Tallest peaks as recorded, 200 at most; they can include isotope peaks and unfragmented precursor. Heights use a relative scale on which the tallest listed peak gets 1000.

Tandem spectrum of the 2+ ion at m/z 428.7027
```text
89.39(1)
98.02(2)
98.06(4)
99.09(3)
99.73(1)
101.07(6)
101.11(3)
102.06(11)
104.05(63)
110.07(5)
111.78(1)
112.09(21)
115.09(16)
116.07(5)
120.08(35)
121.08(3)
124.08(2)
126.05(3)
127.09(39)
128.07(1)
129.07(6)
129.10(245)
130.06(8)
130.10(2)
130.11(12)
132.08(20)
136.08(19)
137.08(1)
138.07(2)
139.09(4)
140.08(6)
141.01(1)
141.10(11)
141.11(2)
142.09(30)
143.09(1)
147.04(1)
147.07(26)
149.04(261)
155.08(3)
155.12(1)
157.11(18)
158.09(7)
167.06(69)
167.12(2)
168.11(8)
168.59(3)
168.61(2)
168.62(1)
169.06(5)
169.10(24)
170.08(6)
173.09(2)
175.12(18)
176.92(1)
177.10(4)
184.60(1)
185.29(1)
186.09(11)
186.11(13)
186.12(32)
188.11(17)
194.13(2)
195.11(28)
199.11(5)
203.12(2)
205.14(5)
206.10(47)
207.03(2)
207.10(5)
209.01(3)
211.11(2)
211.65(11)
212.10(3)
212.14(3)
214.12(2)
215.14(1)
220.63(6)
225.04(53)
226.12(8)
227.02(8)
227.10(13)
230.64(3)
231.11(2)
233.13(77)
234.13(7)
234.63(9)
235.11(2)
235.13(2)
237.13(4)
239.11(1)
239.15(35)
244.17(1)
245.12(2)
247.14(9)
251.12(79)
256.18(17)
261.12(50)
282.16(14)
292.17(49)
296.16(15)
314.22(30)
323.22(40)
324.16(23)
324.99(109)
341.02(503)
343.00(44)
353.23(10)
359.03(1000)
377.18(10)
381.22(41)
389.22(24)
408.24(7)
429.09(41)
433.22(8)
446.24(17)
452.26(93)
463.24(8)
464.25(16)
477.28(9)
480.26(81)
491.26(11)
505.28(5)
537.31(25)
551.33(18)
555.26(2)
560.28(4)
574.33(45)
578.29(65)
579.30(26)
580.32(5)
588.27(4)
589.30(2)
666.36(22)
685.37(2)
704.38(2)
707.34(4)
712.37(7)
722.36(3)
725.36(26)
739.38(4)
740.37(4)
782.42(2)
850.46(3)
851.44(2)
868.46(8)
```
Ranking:
1) MFSSQTR | 90%
Calculated monoisotopic mass: 855.3909 Da
Share of listed intensity explained: 9%
Bonds covered: 4 of 6
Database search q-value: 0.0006
From protein: Glycerol-3-phosphate dehydrogenase (BG04_2825, A0A0B6ASZ3)
Organism: Priestia megaterium
Measured neutral mass: 855.391 Da
Fragment assignments: 175.12 [y1 +R] | 491.26 [y4 +SQT] | 578.29 [y5 +S] | 725.36 [y6 +F] | 157.11 [y1-H2O] | 158.09 [y1-NH3] | 560.28 [y5-H2O] | 707.34 [y6-H2O] | 251.12 [a2] | 101.07 [immonium Q] | 104.05 [immonium M] | 112.09 [immonium R-NH3] | 120.08 [immonium F] | 121.08 [immonium F 13C]

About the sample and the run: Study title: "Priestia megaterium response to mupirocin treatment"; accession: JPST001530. Origin (species): Priestia megaterium NBRC 15308 = ATCC 14581. Conditions of this sample: strain: NBRC 15308 (ATCC 14581). Proteolytic enzyme: trypsin. Note that the instrument was Q Exactive.